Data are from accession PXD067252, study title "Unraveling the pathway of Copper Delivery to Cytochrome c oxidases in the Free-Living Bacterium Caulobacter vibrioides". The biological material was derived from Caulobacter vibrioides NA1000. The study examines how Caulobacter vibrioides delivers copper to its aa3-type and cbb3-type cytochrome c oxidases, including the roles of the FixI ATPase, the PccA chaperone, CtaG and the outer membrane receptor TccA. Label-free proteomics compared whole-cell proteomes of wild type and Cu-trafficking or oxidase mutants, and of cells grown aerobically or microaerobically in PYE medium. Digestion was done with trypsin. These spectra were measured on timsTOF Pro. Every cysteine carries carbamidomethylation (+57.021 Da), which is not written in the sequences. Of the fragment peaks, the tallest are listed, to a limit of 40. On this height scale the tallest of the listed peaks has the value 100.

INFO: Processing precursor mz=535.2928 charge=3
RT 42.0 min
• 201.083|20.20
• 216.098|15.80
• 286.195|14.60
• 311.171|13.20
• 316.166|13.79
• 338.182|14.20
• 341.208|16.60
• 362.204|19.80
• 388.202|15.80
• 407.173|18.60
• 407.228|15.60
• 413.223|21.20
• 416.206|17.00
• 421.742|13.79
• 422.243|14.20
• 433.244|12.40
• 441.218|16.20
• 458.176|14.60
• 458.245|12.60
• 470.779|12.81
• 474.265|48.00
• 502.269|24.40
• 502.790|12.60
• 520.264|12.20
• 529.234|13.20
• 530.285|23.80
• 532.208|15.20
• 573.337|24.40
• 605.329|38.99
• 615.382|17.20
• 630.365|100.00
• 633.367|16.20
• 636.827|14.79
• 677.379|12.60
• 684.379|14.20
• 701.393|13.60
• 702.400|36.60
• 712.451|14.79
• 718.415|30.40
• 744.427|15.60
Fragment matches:
mz,ion
474.265,y4
573.337,y5 +V
630.365,y6 +G
701.393,y7 +A
407.173,b3 +FVC
520.264,b4 +L
684.379,y7-NH3
458.245,int(CLLA)
Hits:
1. FVCLLAAQAGVDALR: good, 90%
Mods: only the fixed ones
Monoisotopic mass: 1602.8552 Da
Explained intensity: 30%
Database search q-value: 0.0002
Source protein: Uracil phosphoribosyltransferase (upp, B8GYP3)
Location: 157-171
Species: Caulobacter vibrioides
Residues whose order the peaks leave open: F1-C3, L5-Q8, D12-R15